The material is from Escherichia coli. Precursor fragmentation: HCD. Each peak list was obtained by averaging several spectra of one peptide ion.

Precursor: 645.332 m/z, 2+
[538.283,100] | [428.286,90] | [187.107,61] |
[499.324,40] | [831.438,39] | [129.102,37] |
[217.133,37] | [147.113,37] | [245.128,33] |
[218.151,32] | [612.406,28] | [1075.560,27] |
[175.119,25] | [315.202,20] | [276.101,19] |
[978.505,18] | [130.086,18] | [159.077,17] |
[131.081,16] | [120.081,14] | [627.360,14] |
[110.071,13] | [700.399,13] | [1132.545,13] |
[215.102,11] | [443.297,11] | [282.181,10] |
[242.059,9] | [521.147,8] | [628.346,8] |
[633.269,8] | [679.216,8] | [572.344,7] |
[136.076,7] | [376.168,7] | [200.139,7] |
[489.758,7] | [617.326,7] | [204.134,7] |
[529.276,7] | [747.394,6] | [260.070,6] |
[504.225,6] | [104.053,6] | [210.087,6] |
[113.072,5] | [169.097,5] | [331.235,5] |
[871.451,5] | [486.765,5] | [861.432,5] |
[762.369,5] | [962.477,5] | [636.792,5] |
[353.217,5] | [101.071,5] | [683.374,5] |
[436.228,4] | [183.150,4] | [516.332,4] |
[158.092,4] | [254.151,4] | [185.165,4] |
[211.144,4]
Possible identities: {"DVPFMQEKPAK": "99%"}
Elemental formula: C58H92N14O17S
Calculated monoisotopic mass: 1288.6486 Da
Explained intensity: 57%
Bonds covered: 9 of 10
Fragment assignments: 147.113 y1; 218.151 y2; 315.202 y3; 443.297 y4; 572.344 y5; 700.399 y6; 831.438 y7; 978.505 y8; 489.758 y8(2+); 1075.560 y9; 538.283 y9(2+); 215.102 b2; 129.102 y1-H2O; 130.086 y1-NH3; 200.139 y2-H2O; 683.374 y6-NH3; 529.276 y9-H2O(2+); 187.107 a2; 169.097 int. PA; 217.133 int. PF-CO; 245.128 int. PF; 376.168 int. PFM; 504.225 int. PFMQ; 633.269 int. PFMQE; 101.071 imm Q; 104.053 imm M; 120.081 imm F